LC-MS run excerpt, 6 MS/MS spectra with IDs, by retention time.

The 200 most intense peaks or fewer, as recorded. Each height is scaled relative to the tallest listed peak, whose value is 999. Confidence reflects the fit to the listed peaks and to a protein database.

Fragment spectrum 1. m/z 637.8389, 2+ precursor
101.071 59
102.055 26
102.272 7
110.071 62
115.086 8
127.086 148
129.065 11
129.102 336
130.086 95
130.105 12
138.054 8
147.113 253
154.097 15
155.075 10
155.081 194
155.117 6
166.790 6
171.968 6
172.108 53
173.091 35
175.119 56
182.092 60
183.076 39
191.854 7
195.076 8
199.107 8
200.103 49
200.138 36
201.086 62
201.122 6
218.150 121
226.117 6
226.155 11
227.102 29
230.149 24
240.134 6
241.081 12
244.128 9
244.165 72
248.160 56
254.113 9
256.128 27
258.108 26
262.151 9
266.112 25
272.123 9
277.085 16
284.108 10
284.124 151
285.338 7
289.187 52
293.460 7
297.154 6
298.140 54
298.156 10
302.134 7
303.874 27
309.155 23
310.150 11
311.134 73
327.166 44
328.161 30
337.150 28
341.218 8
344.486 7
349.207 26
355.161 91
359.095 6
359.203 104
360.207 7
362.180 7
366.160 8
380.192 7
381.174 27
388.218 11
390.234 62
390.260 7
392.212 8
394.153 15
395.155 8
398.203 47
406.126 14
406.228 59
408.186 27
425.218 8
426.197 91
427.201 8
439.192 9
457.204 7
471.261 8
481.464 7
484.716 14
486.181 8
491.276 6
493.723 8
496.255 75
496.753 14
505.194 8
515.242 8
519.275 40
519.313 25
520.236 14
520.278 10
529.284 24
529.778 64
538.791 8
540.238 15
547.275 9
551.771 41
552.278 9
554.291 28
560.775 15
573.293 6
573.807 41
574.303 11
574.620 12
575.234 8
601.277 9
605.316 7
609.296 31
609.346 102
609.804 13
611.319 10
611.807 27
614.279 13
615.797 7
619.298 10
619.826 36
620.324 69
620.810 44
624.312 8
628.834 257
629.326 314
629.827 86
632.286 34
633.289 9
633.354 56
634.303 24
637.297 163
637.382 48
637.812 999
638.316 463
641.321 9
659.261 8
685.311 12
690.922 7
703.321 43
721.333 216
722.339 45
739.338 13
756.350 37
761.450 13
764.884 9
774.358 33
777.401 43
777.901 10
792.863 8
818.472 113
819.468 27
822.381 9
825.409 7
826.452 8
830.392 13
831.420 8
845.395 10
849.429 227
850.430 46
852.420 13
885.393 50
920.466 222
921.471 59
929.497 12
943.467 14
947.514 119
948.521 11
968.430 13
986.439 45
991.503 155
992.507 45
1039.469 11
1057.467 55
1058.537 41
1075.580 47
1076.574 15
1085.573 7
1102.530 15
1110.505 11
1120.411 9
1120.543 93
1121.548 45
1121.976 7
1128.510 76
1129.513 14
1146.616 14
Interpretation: QAQEGKNIGTTK
ID confidence: 99%
PTMs: none; Theoretical neutral mass: 1273.6626 Da; Protein match: Adenylosuccinate synthetase isozyme 1 (ADSS1, Q8N142); Protein's organism: Homo sapiens; Neutral mass: 1273.663 Da
Explained peaks: y1-H2O = 129.102, precursor-NH3^2 = 629.326, precursor-H2O^2 = 628.834, y1 = 147.113, y9 = 947.514, y8 = 818.472, y1-NH3 = 130.086, precursor-NH3^2 iso1 = 629.827, b3-NH3 = 311.134, y10-NH3^2 = 529.778, b2-H2O = 182.092, a1 = 101.071, y4 = 406.228, y2 = 248.160, y6 = 633.354, a2 = 172.108, b2 = 200.103, y10 = 1075.580, y10-NH3 = 1058.537, y11^2 = 573.807, b2-NH3 = 183.076, b3 = 328.161, y8 iso1 = 819.468, imm. E = 102.055, y3 = 349.207, y5 = 519.313, y10-H2O^2 = 529.284, y2-H2O = 230.149, y10 iso1 = 1076.574, y11 = 1146.616, b8-NH3 = 852.420, b7-NH3 = 739.338, y7 = 761.450, y1-H2O iso1 = 130.105, y9-H2O = 929.497, b3-H2O = 310.150, y9 iso1 = 948.521, y11^2 iso1 = 574.303, y4-H2O = 388.218, b4-H2O = 439.192, b6-H2O = 624.312, b4 = 457.204

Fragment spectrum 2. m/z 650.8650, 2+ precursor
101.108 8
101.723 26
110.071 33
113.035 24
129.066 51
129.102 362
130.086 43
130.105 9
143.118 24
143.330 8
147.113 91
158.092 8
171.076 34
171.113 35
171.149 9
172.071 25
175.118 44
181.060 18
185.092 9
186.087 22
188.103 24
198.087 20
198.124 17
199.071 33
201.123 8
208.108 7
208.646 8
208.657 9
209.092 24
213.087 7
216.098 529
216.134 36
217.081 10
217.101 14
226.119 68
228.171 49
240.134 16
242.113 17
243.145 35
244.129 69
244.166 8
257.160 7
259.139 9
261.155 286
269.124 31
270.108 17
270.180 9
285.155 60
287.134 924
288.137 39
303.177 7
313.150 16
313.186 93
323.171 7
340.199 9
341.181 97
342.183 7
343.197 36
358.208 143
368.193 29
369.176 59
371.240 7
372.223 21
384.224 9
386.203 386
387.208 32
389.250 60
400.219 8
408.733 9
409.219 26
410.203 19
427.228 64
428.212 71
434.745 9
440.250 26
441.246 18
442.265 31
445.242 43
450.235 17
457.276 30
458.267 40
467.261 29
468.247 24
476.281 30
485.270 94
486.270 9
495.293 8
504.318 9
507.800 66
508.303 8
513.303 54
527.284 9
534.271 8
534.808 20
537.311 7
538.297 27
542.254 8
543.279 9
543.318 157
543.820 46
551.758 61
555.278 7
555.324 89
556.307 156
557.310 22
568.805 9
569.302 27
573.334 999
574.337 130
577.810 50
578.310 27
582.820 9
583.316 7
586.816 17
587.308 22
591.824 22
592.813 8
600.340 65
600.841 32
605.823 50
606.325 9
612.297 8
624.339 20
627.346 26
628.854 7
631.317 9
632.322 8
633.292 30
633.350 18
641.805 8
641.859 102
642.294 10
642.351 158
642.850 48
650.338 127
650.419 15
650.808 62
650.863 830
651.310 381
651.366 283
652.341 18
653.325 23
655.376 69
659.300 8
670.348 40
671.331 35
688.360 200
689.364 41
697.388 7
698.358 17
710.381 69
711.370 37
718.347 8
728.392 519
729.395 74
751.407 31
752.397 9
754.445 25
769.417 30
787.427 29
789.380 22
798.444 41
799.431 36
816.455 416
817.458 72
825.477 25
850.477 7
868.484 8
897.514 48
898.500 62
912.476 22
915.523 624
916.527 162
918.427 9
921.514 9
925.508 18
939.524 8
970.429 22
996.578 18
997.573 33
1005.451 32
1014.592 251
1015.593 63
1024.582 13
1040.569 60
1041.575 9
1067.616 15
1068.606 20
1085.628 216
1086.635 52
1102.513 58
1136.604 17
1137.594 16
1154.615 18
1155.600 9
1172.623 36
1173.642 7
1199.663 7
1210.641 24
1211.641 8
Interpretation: TNAVVKDPSKNK
ID confidence: 99%
PTMs: none; Theoretical neutral mass: 1299.7147 Da; Protein match: Laminin subunit alpha-2 (LAMA2, P24043); Protein's organism: Homo sapiens; Neutral mass: 1299.715 Da
Explained peaks: y5 = 573.334, b3 = 287.134, precursor^2 = 650.863, y8 = 915.523, b2 = 216.098, b7 = 728.392, y7 = 816.455, b4 = 386.203, y1-H2O = 129.102, y2 = 261.155, precursor^2 iso1 = 651.366, y9 = 1014.592, y10 = 1085.628, y6 = 688.360, y8 iso1 = 916.527, precursor-NH3^2 = 642.351, y10^2 = 543.318, y5-NH3 = 556.307, a4 = 358.208, y5 iso1 = 574.337, precursor-H2O^2 = 641.859, KDP internal = 341.181, b5 = 485.270, PSK internal = 313.186, y1 = 147.113, y5-H2O = 555.324, b7 iso1 = 729.395, y7 iso1 = 817.458, KDPS internal = 428.212, y2-NH3 = 244.129, b7-H2O = 710.381, y9^2 = 507.800, y11^2 = 600.340, PSKN internal = 427.228, y9 iso1 = 1015.593, y8-NH3 = 898.500, b10 = 1040.569, NAV internal = 285.155, y3 = 389.250, b4-NH3 = 369.176, y10 iso1 = 1086.635, b11^2 = 577.810, VK internal = 228.171, precursor-NH3^2 iso1 = 642.850, y8-H2O = 897.514, y10^2 iso1 = 543.820, y1-NH3 = 130.086, y7-H2O = 798.444, y6 iso1 = 689.364, y8^2 = 458.267, y6-H2O = 670.348, b3 iso1 = 288.137, b7-NH3 = 711.370, VKD internal = 343.197, SK internal = 216.134, y7-NH3 = 799.431, AV internal = 171.113, y6-NH3 = 671.331, y2-H2O = 243.145, b2-NH3 = 199.071, y9-NH3 = 997.573, b4 iso1 = 387.208, y11^2 iso1 = 600.841, b3-H2O = 269.124, VVKD internal = 442.265, a5 = 457.276, y4 = 476.281, b4-H2O = 368.193, b5-H2O = 467.261, b11^2 iso1 = 578.310, b11-NH3^2 = 569.302, VKDP internal = 440.250, a2 = 188.103, b5-NH3 = 468.247, AV-CO internal = 143.118, y11-NH3^2 = 591.824, b9 = 912.476, NA internal = 186.087, y5-NH3 iso1 = 557.310, y3-NH3 = 372.223, b2-H2O = 198.087, y10-NH3 = 1068.606, y10-NH3^2 = 534.808, b11 = 1154.615, y9-H2O = 996.578, b11-H2O = 1136.604, b3-NH3 = 270.108, SK-H2O internal = 198.124, y10-H2O = 1067.616, b2 iso1 = 217.101, a3 = 259.139, b5 iso1 = 486.270, y1-H2O iso1 = 130.105, PS internal = 185.092, b10 iso1 = 1041.575, b11-H2O^2 = 568.805, NAVV internal = 384.224, AVV internal = 270.180, y7^2 = 408.733, y9^2 iso1 = 508.303, NA-CO internal = 158.092, y7-NH3^2 = 400.219, imm. K = 101.108, y3-H2O = 371.240, KDP internal iso1 = 342.183, y11 = 1199.663, DP internal = 213.087

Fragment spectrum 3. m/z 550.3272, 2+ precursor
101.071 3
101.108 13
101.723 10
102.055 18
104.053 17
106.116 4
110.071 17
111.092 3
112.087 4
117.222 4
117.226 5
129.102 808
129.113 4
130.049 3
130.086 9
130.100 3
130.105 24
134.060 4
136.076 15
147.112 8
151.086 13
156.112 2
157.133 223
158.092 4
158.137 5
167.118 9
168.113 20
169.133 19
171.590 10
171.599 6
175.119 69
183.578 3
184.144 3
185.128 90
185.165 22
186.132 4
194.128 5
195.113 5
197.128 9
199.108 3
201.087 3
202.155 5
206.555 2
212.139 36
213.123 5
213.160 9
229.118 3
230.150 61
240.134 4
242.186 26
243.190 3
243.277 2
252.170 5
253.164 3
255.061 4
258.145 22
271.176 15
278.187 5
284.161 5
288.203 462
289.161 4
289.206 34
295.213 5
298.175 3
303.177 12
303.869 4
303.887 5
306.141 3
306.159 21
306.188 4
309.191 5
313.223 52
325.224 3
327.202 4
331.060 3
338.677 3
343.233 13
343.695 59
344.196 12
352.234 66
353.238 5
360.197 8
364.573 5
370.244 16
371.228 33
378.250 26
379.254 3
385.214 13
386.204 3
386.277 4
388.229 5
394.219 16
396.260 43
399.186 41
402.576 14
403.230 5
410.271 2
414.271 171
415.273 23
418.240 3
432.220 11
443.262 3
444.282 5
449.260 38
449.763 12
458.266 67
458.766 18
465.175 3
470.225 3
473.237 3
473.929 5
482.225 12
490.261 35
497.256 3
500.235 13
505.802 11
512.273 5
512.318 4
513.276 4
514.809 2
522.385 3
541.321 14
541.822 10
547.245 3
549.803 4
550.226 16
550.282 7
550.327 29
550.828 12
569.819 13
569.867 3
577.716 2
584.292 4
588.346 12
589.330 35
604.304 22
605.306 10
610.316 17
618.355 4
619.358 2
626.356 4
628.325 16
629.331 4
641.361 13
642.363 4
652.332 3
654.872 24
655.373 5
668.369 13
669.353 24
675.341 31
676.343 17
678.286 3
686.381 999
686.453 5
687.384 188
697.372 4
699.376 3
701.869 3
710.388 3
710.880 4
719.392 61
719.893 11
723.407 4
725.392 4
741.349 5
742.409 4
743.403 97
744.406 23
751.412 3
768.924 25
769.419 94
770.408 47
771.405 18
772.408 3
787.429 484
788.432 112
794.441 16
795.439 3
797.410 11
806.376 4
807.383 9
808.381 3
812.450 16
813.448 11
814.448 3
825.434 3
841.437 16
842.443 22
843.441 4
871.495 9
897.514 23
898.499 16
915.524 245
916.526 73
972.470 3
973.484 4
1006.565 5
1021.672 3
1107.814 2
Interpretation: AIKTPVSDLR
ID confidence: 99%
PTMs: none; Theoretical neutral mass: 1098.6397 Da; Protein match: Titin (TTN, Q8WZ42); Protein's organism: Homo sapiens; Neutral mass: 1098.640 Da
Explained peaks: y6 = 686.381, y7 = 787.429, y2 = 288.203, y8 = 915.524, a2 = 157.133, y6 iso1 = 687.384, b4 = 414.271, y7 iso1 = 788.432, y7-H2O = 769.419, b2 = 185.128, y8 iso1 = 916.526, y1 = 175.119, y8^2 = 458.266, KT internal = 230.150, y6^2 = 343.695, b3 = 313.223, y7-NH3 = 770.408, b4-H2O = 396.260, PVSD internal = 399.186, y8-H2O^2 = 449.260, KT-H2O internal = 212.139, y4 = 490.261, y5 = 589.330, y2 iso1 = 289.206, precursor^2 = 550.327, IK internal = 242.186, y6-NH3 = 669.353, b4 iso1 = 415.273, y8-H2O = 897.514, PV-CO internal = 169.133, y8^2 iso1 = 458.766, y7-NH3 iso1 = 771.405, b8-H2O = 794.441, b8 = 812.450, y7^2 = 394.219, y8-NH3 = 898.499, y2-NH3 = 271.176, precursor-H2O^2 = 541.321, y3-H2O = 385.214, IKT internal = 343.233, imm. K = 101.108, y6-H2O = 668.369, y8-H2O^2 iso1 = 449.763, y6^2 iso1 = 344.196, precursor^2 iso1 = 550.828, y9-H2O^2 = 505.802, b8 iso1 = 813.448, precursor-H2O^2 iso1 = 541.822, b2-H2O = 167.118, PV internal = 197.128, PVSDL internal = 512.273, KTP-H2O internal = 309.191, y3 = 403.230, PVS internal = 284.161, KT-CO internal = 202.155, b3-H2O = 295.213, a2 iso1 = 158.137, a4 = 386.277, imm. R = 129.113, imm. R-NH3 = 112.087, y1-NH3 = 158.092, b2 iso1 = 186.132, KTP internal = 327.202, y3-NH3 = 386.204, y7-NH3 iso2 = 772.408, b8-H2O iso1 = 795.439, b8 iso2 = 814.448, IK internal iso1 = 243.190, y4-NH3 = 473.237, TPV internal = 298.175, DL internal = 229.118, IKT-H2O internal = 325.224, TP internal = 199.108, y9^2 = 514.809

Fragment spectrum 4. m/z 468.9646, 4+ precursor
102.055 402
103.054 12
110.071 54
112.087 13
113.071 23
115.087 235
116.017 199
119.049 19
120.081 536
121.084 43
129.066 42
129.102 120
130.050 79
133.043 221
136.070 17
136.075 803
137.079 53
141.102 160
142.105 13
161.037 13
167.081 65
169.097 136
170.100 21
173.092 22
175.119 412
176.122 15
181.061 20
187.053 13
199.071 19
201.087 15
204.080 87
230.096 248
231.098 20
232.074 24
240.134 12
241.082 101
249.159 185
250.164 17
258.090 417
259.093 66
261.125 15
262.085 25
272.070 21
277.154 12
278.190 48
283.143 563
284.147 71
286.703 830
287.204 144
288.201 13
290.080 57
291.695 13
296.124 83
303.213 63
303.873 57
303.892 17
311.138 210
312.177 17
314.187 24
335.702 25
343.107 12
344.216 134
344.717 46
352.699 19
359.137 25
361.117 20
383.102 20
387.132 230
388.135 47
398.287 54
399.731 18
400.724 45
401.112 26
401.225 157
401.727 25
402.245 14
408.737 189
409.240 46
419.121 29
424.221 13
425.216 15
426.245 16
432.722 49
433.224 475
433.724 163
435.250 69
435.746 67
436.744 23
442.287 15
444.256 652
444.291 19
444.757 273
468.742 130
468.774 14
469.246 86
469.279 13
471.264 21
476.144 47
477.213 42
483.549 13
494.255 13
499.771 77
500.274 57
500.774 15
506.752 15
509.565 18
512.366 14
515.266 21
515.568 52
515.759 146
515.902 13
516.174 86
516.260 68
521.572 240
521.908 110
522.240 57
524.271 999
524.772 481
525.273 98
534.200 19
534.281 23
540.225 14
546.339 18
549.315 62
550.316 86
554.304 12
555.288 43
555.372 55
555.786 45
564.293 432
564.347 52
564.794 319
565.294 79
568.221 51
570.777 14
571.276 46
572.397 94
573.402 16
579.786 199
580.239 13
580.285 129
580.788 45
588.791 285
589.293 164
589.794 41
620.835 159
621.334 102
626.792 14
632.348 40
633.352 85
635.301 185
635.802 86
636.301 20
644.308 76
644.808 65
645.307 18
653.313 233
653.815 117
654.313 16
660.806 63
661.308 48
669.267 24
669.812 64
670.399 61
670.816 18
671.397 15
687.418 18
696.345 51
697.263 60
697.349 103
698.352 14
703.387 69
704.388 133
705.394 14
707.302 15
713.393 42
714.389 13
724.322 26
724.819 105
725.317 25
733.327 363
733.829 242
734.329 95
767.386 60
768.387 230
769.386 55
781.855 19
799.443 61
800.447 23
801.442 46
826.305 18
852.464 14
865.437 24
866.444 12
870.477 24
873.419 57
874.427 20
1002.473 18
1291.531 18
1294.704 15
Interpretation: FYPC(+57.02)EEC(+57.02)AEDLRKR
ID confidence: 99%
PTMs: carbamidomethylation on C4 and carbamidomethylation on C7; Theoretical neutral mass: 1871.8295 Da; Protein match: FAD-linked sulfhydryl oxidase ALR (GFER, P55789); Protein's organism: Homo sapiens; Neutral mass: 1871.829 Da
Explained peaks: y8^2 = 524.271, y4^2 = 286.703, imm. Y = 136.075, y7^2 = 444.256, a2 = 283.143, imm. F = 120.081, y8^2 iso1 = 524.772, PC(+57.02) internal = 258.090, y1 = 175.119, imm. E = 102.055, y11^2 = 733.327, y9^2 = 588.791, y7^2 iso1 = 444.757, PC(+57.02)-CO internal = 230.096, y11^2 iso1 = 733.829, y12^3 = 521.572, y10^2 = 653.313, PC(+57.02)E internal = 387.132, imm. C(cam) = 133.043, b2 = 311.138, y9-H2O^2 = 579.786, y6^2 = 408.737, y9^2 iso1 = 589.293, y8-NH3^2 = 515.759, y4^2 iso1 = 287.204, y5^2 = 344.216, y9-H2O^2 iso1 = 580.285, y10^2 iso1 = 653.815, y12^3 iso1 = 521.908, y11-NH3^2 = 724.819, EE-H2O internal = 241.082, y8^2 iso2 = 525.273, y11^2 iso2 = 734.329, y4 = 572.397, C(+57.02)A-CO internal = 204.080, PC(+57.02)EE internal = 516.174, y10-H2O^2 = 644.308, a2 iso1 = 284.147, y7-H2O^2 = 435.250, y8-NH3^2 iso1 = 516.260, y7-NH3^2 = 435.746, EE internal = 259.093, y10-H2O^2 iso1 = 644.808, y2 = 303.213, y5-NH3 = 670.399, y6-NH3 = 799.443, b5 = 697.263, y12^3 iso2 = 522.240, C(+57.02)E internal = 290.080, y4-NH3 = 555.372, LRK internal = 398.287, imm. Y iso1 = 137.079, b4 = 568.221, y4-NH3^2 = 278.190, PC(+57.02)E internal iso1 = 388.135, C(+57.02)AED internal = 476.144, y6^2 iso1 = 409.240, y5^2 iso1 = 344.717, y9-H2O^2 iso2 = 580.788, imm. F iso1 = 121.084, y9^2 iso2 = 589.794, C(+57.02)EE internal = 419.121, C(+57.02)EE-H2O internal = 401.112, y11-H2O^2 = 724.322, y11-NH3^2 iso1 = 725.317, C(+57.02)E-CO internal = 262.085, y5-NH3^2 = 335.702, C(+57.02)A internal = 232.074, y7-NH3 = 870.477, a5 = 669.267, y6-NH3 iso1 = 800.447, AE-CO internal = 173.092, y8-H2O^2 = 515.266, C(+57.02)E-H2O internal = 272.070, EE-CO internal = 231.098, EC(+57.02)A internal = 361.117, y12^2 = 781.855, y6-H2O^2 = 399.731, y5 = 687.418, y10-H2O^2 iso2 = 645.307, b6 = 826.305, y10^2 iso2 = 654.313, y4 iso1 = 573.402, y3-NH3 = 442.287, AE internal = 201.087, y1 iso1 = 176.122, y5-NH3 iso1 = 671.397, YP internal = 261.125, a4 = 540.225, imm. R-NH3 = 112.087, EC(+57.02)A-H2O internal = 343.107
Probable co-eluting peptide: APAM(+15.99)FNIR, charge 2, m/z 468.24; its peaks: b2 = 169.097, b3 = 240.134, y2 = 288.201, y3 = 402.245, y4 = 549.315, y5 = 696.345, y6 = 767.386

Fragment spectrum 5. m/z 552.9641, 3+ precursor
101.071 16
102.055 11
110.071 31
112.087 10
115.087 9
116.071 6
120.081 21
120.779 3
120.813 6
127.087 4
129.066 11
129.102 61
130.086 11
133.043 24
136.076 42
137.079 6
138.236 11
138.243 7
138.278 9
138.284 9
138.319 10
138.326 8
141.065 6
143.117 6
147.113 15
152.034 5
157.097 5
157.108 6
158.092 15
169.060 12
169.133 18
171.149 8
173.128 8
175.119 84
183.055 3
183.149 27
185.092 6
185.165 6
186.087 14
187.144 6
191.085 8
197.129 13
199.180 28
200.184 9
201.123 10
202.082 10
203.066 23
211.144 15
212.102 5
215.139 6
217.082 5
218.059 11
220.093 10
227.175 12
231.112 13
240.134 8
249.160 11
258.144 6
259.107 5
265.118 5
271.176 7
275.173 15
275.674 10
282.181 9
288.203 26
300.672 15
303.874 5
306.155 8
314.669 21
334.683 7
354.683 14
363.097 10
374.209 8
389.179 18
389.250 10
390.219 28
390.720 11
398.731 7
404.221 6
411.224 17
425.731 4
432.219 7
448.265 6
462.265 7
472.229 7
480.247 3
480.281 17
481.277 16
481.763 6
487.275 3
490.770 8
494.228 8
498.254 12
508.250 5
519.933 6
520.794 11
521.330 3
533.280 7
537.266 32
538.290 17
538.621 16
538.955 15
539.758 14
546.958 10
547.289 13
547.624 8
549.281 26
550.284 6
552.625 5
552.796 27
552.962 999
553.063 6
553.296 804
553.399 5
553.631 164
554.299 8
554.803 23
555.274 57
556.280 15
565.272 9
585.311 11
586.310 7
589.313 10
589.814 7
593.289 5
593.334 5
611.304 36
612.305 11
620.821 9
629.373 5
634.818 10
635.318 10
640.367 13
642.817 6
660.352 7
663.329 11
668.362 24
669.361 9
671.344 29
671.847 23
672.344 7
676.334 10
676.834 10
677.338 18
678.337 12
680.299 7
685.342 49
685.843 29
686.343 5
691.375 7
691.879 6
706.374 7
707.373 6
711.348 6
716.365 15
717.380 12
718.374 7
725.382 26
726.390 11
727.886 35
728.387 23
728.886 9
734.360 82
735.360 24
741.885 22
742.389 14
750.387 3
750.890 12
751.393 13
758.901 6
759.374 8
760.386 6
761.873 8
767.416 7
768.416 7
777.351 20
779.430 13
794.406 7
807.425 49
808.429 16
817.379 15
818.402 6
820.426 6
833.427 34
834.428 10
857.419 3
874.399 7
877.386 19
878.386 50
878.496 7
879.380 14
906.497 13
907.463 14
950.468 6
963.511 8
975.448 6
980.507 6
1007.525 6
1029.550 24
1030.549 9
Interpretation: (-17.03)-QFGRRPVVGQC(+57.02)TIR
ID confidence: 99%
PTMs: cyclisation to pyroglutamate on the N-terminus and carbamidomethylation on C11; Theoretical neutral mass: 1655.8678 Da; Protein match: Dysferlin (DYSF, O75923); Protein's organism: Homo sapiens; Neutral mass: 1655.870 Da
Explained peaks: precursor^3 = 552.962, precursor^3 iso1 = 553.296, precursor^3 iso2 = 553.631, y1 = 175.119, y6 = 734.360, b7-NH3 = 807.425, b12^2 = 685.342, b5-NH3 = 611.304, y7 = 833.427, b12^2 iso1 = 685.843, b6 = 725.382, y4 = 549.281, y2 = 288.203, y9 = 1029.550, y6 iso1 = 735.360, imm. C(cam) = 133.043, b10^2 = 554.803, b13^2 = 741.885, imm. F = 120.081, b5^2 = 314.669, y5 = 677.338, PVVGQ internal = 481.277, b7-NH3 iso1 = 808.429, imm. Q = 101.071, y1-NH3 = 158.092, b13^2 iso1 = 742.389, b6-NH3^2 = 354.683, b8-NH3 = 906.497, a2 = 231.112, precursor-NH3^3 = 547.289, y5 iso1 = 678.337, b6 iso1 = 726.390, b5-NH3 iso1 = 612.305, imm. R-NH3 = 112.087, y7 iso1 = 834.428, b12-NH3^2 = 676.834, precursor-H2O^3 = 546.958, b11^2 = 634.818, b11^2 iso1 = 635.318, y3 = 389.250, b12-H2O^2 = 676.334, y9 iso1 = 1030.549, b5-NH3^2 = 306.155, b9-NH3 = 963.511, precursor-NH3^3 iso1 = 547.624, b9^2 = 490.770, b8^2 = 462.265, b4 = 472.229, y2-NH3 = 271.176, y12-NH3^2 = 691.375, y1-H2O = 157.108, y12-NH3^2 iso1 = 691.879, y4 iso1 = 550.284, b2 = 259.107, b12^2 iso2 = 686.343, y10^2 = 593.334

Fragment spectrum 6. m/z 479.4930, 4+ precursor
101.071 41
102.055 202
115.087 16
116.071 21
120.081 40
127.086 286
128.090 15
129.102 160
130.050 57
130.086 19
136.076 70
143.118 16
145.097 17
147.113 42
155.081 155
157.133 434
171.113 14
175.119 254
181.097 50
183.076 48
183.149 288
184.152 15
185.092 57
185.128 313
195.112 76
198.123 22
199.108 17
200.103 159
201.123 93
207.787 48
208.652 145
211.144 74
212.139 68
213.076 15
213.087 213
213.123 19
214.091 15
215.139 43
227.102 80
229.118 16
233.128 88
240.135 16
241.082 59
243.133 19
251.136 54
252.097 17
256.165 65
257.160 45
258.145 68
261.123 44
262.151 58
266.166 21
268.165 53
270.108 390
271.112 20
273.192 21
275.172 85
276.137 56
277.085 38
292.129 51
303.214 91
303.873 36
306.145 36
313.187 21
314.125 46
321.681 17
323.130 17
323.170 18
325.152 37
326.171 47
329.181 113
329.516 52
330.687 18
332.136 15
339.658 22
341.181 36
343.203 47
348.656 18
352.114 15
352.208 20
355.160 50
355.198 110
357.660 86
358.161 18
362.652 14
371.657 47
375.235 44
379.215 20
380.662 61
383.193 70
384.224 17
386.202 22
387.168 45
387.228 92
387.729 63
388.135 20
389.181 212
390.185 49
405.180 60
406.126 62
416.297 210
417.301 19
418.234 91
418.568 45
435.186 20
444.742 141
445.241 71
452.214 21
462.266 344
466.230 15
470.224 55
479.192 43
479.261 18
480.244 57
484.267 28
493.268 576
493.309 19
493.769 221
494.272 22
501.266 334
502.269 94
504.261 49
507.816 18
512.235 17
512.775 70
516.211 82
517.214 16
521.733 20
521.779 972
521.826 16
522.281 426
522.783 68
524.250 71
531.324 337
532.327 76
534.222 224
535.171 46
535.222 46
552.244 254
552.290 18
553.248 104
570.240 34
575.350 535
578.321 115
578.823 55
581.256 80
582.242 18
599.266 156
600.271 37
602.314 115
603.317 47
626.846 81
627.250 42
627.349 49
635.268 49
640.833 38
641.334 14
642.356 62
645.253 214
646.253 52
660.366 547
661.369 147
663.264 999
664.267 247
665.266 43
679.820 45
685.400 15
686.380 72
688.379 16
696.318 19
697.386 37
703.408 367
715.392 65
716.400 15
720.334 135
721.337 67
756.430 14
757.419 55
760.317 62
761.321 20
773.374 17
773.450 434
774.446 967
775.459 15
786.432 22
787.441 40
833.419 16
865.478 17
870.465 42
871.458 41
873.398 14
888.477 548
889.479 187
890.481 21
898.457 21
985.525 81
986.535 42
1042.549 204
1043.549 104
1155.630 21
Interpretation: KM(+15.99)EEEPLGPDLEDLKR
ID confidence: 99%
PTMs: oxidation on M2; Theoretical neutral mass: 1913.9404 Da; Protein match: Dystrophin (DMD, P11532); Protein's organism: Homo sapiens; Neutral mass: 1913.943 Da
Explained peaks: b5 = 663.264, y9^2 = 521.779, y8^2 = 493.268, y7 = 888.477, y5 = 660.366, y6 = 773.450, y9^2 iso1 = 522.281, GPD internal = 270.108, y4 = 531.324, PL-CO internal = 183.149, GP-CO internal = 127.086, y1 = 175.119, b5 iso1 = 664.267, b4 = 534.222, y8^2 iso1 = 493.769, b5-H2O = 645.253, PD internal = 213.087, y3 = 416.297, y9 = 1042.549, imm. E = 102.055, y7 iso1 = 889.479, b5-CH4SO = 599.266, GP internal = 155.081, y5 iso1 = 661.369, y3^2 = 208.652, y7^2 = 444.742, y10^2 = 578.321, y8^3 = 329.181, y9 iso1 = 1043.549, DL-CO internal = 201.123, y6^2 = 387.228, y11^3 = 418.234, y2 = 303.214, b4-H2O = 516.211, y11^2 = 626.846, y8 = 985.525, EP internal = 227.102, y4 iso1 = 532.327, PL internal = 211.144, y7^2 iso1 = 445.241, LGPD internal = 383.193, y9-H2O^2 = 512.775, b2-CH4SO = 212.139, y9^2 iso2 = 522.783, y6^2 iso1 = 387.729, y5-H2O = 642.356, b6 = 760.317, M(+15.99)EE internal = 406.126, b6^2 = 380.662, b3 = 405.180, PD-CO internal = 185.092, PLGPD internal = 480.244, b2 = 276.137, b4-CH4SO = 470.224, y10^2 iso1 = 578.823, PLG internal = 268.165, y8^3 iso1 = 329.516, b5-H2O iso1 = 646.253, y13^3 = 504.261, y11^2 iso1 = 627.349, a5 = 635.268, PDL internal = 326.171, b6-H2O^2 = 371.657, M(+15.99)EEE internal = 535.171, b4 iso1 = 535.222, y4-H2O^2 = 257.160, b3-H2O = 387.168, y11^3 iso1 = 418.568, b5 iso2 = 665.266, LE-CO internal = 215.139, y7-H2O = 870.465, y8 iso1 = 986.535, y7-NH3 = 871.458, M(+15.99)E internal = 277.085, b5-CH4SO iso1 = 600.271, b3-CH4SO = 341.181, PDLED internal = 570.240, y8-H2O^2 = 484.267, y8^2 iso2 = 494.272, y4^2 = 266.166, y7 iso2 = 890.481, y10 = 1155.630, EEE internal = 388.135, b6 iso1 = 761.321, GPD internal iso1 = 271.112, y3 iso1 = 417.301, b6-CH4SO = 696.318, LE internal = 243.133, DLE internal = 358.161, y5^2 = 330.687, EP-CO internal = 199.108, y5-H2O^2 = 321.681, b5-H2O^2 = 323.130, DL internal = 229.118, b4-H2O iso1 = 517.214, LG-CO internal = 143.118, PD internal iso1 = 214.091, GP-CO internal iso1 = 128.090, PL-CO internal iso1 = 184.152, b5^2 = 332.136, LG internal = 171.113, y6-NH3 = 756.430, b7 = 873.398
Probable co-eluting peptide: ALAQLSLSR, charge 2, m/z 479.79; its peaks: b2 = 185.128, b3 = 256.165, y2 = 262.151, y3 = 375.235, b4 = 384.224, y4 = 462.266, y5 = 575.350, y6 = 703.408, y7 = 774.446

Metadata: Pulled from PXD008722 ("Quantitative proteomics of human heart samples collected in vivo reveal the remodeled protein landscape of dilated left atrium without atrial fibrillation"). The specimen is from Homo sapiens. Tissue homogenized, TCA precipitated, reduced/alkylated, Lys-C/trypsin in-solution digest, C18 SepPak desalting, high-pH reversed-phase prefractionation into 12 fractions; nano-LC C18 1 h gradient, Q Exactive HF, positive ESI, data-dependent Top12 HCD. The sample: material: right atrium biopsy; clinical group: mitral valve regurgitation; fraction: 2. Enzyme: trypsin. The technique used to fragment the peptides was HCD.